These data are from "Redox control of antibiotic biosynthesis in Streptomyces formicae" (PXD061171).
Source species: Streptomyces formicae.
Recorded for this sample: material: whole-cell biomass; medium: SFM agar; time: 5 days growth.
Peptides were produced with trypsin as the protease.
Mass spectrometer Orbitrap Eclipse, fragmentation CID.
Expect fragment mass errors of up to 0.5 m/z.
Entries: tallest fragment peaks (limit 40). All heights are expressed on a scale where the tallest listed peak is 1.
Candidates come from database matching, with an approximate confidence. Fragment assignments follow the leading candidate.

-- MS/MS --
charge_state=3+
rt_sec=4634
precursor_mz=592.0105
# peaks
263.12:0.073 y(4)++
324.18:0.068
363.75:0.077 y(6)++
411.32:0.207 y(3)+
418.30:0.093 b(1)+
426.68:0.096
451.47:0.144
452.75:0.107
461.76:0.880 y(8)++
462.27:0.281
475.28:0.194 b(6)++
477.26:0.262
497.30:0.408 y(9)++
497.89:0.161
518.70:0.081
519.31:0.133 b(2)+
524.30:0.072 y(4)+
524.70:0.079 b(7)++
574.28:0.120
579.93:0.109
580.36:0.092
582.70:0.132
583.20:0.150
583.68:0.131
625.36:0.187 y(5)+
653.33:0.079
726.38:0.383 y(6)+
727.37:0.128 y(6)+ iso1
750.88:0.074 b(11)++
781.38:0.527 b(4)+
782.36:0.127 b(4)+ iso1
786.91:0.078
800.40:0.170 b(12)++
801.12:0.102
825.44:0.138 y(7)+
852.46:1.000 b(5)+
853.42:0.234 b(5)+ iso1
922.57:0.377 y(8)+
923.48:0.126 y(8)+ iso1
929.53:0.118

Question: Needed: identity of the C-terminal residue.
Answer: Arginine, written R.

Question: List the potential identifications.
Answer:
* [TMTpro]-LTFDAPVTTLHVR (confident, 99%)

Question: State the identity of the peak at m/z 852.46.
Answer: The m/z 852.46 peak is b(5)+, meaning the first 5 residues (LTFDA), charge 1+.